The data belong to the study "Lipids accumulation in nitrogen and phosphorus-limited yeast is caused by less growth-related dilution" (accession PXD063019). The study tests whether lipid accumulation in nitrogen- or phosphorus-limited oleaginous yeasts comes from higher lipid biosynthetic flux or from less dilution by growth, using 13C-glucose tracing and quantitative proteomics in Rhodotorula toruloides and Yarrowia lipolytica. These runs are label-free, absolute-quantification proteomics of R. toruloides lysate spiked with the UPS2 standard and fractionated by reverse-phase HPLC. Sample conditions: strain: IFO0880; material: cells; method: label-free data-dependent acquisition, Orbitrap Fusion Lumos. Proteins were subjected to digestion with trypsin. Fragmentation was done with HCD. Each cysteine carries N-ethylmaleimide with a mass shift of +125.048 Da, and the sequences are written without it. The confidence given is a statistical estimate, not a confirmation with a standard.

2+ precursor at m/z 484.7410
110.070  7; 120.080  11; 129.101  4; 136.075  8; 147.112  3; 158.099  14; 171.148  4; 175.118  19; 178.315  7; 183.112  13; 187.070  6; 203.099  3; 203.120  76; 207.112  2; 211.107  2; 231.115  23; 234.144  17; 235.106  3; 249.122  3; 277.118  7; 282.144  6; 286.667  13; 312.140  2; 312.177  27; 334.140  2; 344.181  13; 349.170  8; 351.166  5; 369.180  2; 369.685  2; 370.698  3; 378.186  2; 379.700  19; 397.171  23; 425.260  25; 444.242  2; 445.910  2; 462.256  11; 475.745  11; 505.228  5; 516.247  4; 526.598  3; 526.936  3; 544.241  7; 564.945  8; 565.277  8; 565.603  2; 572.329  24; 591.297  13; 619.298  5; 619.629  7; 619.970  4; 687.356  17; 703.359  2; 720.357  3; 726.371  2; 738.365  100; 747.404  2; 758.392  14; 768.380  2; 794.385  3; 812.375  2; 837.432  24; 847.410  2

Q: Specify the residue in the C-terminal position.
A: Lysine, symbol K.

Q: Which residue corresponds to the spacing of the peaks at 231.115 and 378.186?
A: Here the gap is 147.071, a match for phenylalanine (F) with its residue mass of 147.068.

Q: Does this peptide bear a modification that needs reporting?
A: No.

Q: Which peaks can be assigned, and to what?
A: imm F = 120.080; y1-H2O = 129.101; y1 = 147.112; a2 = 203.120; b2 = 231.115; y2 = 234.144; internal FE-CO = 249.122; internal FE = 277.118; y3 = 349.170; y6++ = 369.685; b3 = 378.186; y4-H2O = 444.242; y4 = 462.256; internal FELD = 505.228; y5 = 591.297; y6-H2O = 720.357; y6 = 738.365; y7 = 837.432

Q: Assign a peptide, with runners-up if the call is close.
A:
1. MVFELDSK (0.99)

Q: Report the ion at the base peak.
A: m/z 738.365 = y6; the last 6 residues (FELDSK), charge 1+.

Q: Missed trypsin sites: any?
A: Count: 0.